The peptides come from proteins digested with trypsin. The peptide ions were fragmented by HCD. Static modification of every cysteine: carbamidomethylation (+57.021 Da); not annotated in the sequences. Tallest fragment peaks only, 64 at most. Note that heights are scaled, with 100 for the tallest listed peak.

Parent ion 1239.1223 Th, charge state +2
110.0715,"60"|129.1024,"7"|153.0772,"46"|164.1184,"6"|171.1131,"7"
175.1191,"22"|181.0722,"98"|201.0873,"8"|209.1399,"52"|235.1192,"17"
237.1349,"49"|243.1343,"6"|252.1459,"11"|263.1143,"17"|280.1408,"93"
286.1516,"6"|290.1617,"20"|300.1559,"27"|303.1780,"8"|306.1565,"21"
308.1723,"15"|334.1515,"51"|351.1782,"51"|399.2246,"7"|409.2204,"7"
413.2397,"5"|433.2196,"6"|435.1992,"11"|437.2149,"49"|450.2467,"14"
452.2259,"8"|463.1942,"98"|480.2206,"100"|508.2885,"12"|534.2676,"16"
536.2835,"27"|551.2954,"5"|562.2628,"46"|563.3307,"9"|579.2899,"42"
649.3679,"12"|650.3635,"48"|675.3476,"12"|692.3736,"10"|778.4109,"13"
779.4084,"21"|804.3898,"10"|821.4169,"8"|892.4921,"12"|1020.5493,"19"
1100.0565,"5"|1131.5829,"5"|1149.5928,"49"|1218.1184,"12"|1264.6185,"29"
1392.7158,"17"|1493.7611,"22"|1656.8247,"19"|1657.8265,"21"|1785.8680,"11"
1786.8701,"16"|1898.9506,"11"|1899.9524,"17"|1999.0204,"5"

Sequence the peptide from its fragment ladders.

With m/z 1239.1223 and charge 2+, the precursor has a neutral mass of 2476.230 Da.

y ions in order from the C-terminus, measured from water plus a proton (19.018):
y1 175.1191: +156.1013 = R
y2 303.1780: +128.0589 = Q
y3 450.2467: +147.0687 = F
y4 563.3307: +113.0840 = L/I
y5 650.3635: +87.0328 = S
y6 779.4084: +129.0449 = E
y7 892.4921: +113.0837 = L/I
y8 1020.5493: +128.0572 = Q
y9 1149.5928: +129.0435 = E
y10 1264.6185: +115.0257 = D
y11 1392.7158: +128.0973 = K
y12 1493.7611: +101.0453 = T
y13 1656.8247: +163.0636 = Y
y14 1785.8680: +129.0433 = E
y15 1898.9506: +113.0826 = L/I
From the last y ion up to MH+: 578.29 = a stretch that the mass alone does not identify

The b series goes from the N-terminus, and its starting value is a proton (1.007):
b1 181.0722: +180.0649 = H with the terminal +43.01
b2 280.1408: +99.0686 = V
b3 351.1782: +71.0374 = A
b4 480.2206: +129.0424 = E
b5 579.2899: +99.0693 = V
b6 692.3736: +113.0837 = L/I
b7 821.4169: +129.0433 = E

For the matched peptide, (+43.01)-HVAEVLEYTKDEQLESLFQR, the calculated mass is 2476.223 Da. Caveat: nothing in these steps tells L from I.

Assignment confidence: secure
Peak assignments:
- 110.0715: Imm-H
- 153.0772: a1
- 171.1131: internal-VA
- 175.1191: y1
- 181.0722: b1
- 201.0873: internal-AE
- 243.1343: internal-LE
- 252.1459: a2
- 280.1408: b2
- 286.1516: y2-NH3
- 300.1559: internal-VAE
- 303.1780: y2
- 351.1782: b3
- 399.2246: internal-VAEV
- 413.2397: internal-AEVL
- 433.2196: y3-NH3
- 450.2467: y3
- 452.2259: a4
- 480.2206: b4
- 551.2954: a5
- 563.3307: y4
- 579.2899: b5
- 650.3635: y5
- 692.3736: b6
- 779.4084: y6
- 821.4169: b7
- 892.4921: y7
- 1020.5493: y8
- 1131.5829: y9-H2O
- 1149.5928: y9
- 1264.6185: y10
- 1392.7158: y11
- 1493.7611: y12
- 1656.8247: y13
- 1657.8265: y13 iso1
- 1785.8680: y14
- 1786.8701: y14 iso1
- 1898.9506: y15
- 1899.9524: y15 iso1